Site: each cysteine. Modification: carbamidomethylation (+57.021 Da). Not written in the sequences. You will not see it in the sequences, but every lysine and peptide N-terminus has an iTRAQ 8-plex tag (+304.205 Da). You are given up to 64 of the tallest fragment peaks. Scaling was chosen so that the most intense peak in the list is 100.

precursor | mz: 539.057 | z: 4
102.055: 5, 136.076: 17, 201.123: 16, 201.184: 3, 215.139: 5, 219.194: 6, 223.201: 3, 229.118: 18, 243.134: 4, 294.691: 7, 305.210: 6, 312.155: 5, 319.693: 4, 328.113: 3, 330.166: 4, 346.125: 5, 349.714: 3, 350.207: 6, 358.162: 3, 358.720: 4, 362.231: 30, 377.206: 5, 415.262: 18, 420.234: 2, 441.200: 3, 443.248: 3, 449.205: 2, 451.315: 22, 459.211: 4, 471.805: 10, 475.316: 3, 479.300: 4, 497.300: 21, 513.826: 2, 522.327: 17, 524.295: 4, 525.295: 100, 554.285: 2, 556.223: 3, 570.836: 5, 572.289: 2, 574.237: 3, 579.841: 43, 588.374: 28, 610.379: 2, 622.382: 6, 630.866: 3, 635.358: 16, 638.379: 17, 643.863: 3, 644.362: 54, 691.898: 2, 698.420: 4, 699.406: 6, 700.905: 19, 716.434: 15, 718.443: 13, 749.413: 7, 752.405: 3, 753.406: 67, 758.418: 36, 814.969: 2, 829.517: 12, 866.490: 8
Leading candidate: GYIDLEDTLLQHK (0.99)
Chemical formula: C83[13C]14H157N23[15N]2O29 | Bond coverage: 12 of 12 | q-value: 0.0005 | Source protein: Complex 1 LYR protein domain-containing protein (PHATRDRAFT_bd1704, B7S480) | Location: 74-86 | Neutral mass: 2152.199 Da | Residues the ladder does not order: none
Annotation: b2 at 525.295; b4 at 753.406; y8++ at 644.362; y7++ at 579.841; y10++ at 758.418; b1 at 362.231; y2 at 588.374; y1 at 451.315; a2 at 497.300; y9++ at 700.905; y4++ at 415.262; ID internal at 229.118; y6++ at 522.327; b3 at 638.379; Y immonium at 136.076; y8-H2O++ at 635.358; ID-CO internal at 201.123; y3 at 716.434; y4 at 829.517; y5++ at 471.805; b5 at 866.490; y10-H2O++ at 749.413; y2++ at 294.691; y3-NH3 at 699.406; y3-NH3++ at 350.207; tag ion at 305.210; DTL-H2O internal at 312.155; E immonium at 102.055; TL internal at 215.139; y7-H2O++ at 570.836; EDT internal at 346.125; DTL internal at 330.166; LE internal at 243.134; y3++ at 358.720; y3-H2O at 698.420; EDT-H2O internal at 328.113; DTLL internal at 443.248; DLE internal at 358.162; a3 at 610.379; y9-H2O++ at 691.898

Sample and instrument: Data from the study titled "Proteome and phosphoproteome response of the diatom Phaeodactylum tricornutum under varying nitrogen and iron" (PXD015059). The sample derives from Phaeodactylum tricornutum. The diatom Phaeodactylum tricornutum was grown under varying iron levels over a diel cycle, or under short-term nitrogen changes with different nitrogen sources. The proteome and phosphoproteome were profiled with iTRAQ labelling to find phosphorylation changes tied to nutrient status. Conditions of this sample: material: cells. The enzyme used for digestion was trypsin. Source instrument: LTQ Orbitrap Velos.